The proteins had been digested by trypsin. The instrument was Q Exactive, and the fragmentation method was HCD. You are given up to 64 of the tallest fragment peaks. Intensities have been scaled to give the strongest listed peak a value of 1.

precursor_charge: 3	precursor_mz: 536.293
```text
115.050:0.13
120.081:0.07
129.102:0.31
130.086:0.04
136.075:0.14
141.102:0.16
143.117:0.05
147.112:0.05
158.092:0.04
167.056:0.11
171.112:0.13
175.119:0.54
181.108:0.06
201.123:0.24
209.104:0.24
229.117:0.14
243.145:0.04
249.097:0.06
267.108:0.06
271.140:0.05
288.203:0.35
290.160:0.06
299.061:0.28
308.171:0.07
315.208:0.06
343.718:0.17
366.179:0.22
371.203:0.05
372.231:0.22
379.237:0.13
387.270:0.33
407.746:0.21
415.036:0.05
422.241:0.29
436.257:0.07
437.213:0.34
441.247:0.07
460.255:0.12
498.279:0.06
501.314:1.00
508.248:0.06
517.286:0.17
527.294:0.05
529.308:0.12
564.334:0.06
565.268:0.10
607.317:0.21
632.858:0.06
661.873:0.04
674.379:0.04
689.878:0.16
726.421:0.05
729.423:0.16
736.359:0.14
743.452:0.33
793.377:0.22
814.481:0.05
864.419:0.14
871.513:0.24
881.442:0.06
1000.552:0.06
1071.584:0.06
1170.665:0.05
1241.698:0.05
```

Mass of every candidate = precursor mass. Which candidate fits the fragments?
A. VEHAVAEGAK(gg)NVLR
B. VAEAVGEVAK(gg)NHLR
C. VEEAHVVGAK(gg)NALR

(A)
Matching the b and y ions to the spectrum gives 22 for A, 3 for B and 5 for C.

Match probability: 99%
Marked peaks: 143.117 -> internal-AV-CO, 158.092 -> y1-NH3, 171.112 -> internal-AV, 175.119 -> y1, 181.108 -> internal-HA-CO, 201.123 -> a2, 209.104 -> internal-HA, 229.117 -> b2, 249.097 -> internal-EH-H2O, 267.108 -> internal-EH, 288.203 -> y2, 308.171 -> internal-HAV, 366.179 -> b3, 371.203 -> internal-GAK(gg), 372.231 -> y5 2+, 387.270 -> y3, 407.746 -> y6 2+, 436.257 -> y7 2+, 437.213 -> b4, 460.255 -> y12 3+, 501.314 -> y4, 527.294 -> y9-H2O 2+, 607.317 -> b6, 689.878 -> y12 2+, 726.421 -> y5-NH3, 736.359 -> b7, 743.452 -> y5, 793.377 -> b8, 814.481 -> y6, 864.419 -> b9, 871.513 -> y7, 1000.552 -> y8, 1071.584 -> y9, 1170.665 -> y10, 1241.698 -> y11